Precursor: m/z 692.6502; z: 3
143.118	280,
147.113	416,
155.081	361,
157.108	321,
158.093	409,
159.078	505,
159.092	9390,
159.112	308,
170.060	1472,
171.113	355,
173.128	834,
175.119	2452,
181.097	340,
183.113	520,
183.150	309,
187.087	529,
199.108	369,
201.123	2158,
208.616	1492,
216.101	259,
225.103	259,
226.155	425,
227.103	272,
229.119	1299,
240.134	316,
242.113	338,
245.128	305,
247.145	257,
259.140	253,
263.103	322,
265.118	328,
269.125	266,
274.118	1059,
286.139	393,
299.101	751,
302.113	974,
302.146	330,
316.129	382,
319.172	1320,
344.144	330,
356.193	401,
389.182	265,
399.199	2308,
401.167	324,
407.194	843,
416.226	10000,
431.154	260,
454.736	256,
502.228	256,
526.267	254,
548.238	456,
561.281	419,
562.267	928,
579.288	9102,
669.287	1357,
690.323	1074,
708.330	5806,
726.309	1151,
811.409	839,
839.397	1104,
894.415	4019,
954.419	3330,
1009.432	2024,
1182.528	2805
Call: KYDFDGLDLDWEYPGSR
Confidence: confident, 99%
Other candidates: none close
Modifications: none | Precursor mass error: +0.7 ppm | Matched intensity: 86% | Cleavages seen: 12 of 16 | Neutral mass: 2074.929 Da | Residues whose order the peaks leave open: K1-D3, F4-D5, G15-S16
Assigned peaks:
143.118 GL-CO internal
155.081 PG internal
157.108 y1-H2O
158.093 y1-NH3
159.092 Imm-W
171.113 GL internal
175.119 y1
201.123 LD-CO internal
208.616 y4 2+
229.119 LD internal
242.113 PGS internal
263.103 DF internal
274.118 DW-CO internal
286.139 DGL internal
302.113 DW internal
302.146 y3-NH3
316.129 WE internal
319.172 y3
344.144 DLD internal
389.182 b3-H2O
399.199 y4-NH3
401.167 DGLD internal
407.194 b3
416.226 y4
431.154 DWE internal
561.281 y5-H2O
562.267 y5-NH3
579.288 y5
669.287 b5
690.323 y6-H2O
708.330 y6
726.309 b6
839.397 b7
894.415 y7
954.419 b8
1009.432 y8
1182.528 b10

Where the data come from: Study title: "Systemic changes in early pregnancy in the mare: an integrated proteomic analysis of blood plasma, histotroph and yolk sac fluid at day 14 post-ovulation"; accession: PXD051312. The biological source of the sample is Equus caballus. Digestion protease: trypsin. Fragmentation mode: HCD.